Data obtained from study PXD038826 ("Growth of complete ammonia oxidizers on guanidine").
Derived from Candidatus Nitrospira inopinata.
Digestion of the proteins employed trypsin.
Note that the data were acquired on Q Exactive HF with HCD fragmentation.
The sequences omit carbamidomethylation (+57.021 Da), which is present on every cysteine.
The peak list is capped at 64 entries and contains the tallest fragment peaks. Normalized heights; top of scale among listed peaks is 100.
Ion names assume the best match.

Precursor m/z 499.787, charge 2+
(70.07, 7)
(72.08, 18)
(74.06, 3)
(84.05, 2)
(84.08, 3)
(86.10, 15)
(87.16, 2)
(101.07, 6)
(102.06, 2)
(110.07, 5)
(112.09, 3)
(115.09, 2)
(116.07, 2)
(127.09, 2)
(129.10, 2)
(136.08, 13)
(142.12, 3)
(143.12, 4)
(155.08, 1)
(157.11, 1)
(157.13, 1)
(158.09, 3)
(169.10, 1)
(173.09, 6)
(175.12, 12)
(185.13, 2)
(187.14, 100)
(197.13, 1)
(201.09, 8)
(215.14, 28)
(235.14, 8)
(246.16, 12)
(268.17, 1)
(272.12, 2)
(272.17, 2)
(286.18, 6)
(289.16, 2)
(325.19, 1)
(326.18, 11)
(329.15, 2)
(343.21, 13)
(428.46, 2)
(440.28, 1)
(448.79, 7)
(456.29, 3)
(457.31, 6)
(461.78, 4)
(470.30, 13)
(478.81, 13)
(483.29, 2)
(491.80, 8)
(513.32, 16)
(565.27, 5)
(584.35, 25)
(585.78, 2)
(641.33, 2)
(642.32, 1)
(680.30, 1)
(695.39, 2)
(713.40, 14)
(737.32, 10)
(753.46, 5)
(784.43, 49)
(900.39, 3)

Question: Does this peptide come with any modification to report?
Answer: No modifications to list.

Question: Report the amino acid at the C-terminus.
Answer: Arginine, symbol R.

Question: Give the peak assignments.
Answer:
  70.07 Imm-P
  74.06 a1
  84.05 Imm-E-H2O
  86.10 Imm-L/I
  102.06 Imm-E
  112.09 Imm-R-NH3
  157.11 y1-H2O
  157.13 internal IA-CO
  158.09 y1-NH3
  169.10 internal PA
  173.09 internal AE-CO
  175.12 y1
  185.13 internal IA
  187.14 a2
  197.13 b2-H2O
  201.09 internal AE
  215.14 b2
  246.16 y2
  268.17 b3-H2O
  272.12 internal AEA
  286.18 b3
  326.18 y3-NH3
  329.15 internal AEAG
  343.21 y3
  456.29 y4
  513.32 y5
  584.35 y6
  695.39 y7-H2O
  713.40 y7
  784.43 y8

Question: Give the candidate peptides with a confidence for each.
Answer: TIAEAGIPAR (secure)
Apparently also in the isolation window: VYGDFEGGR (2+), giving y3 289.16, y5 565.27, y6 680.30, y7 737.32, y8 900.39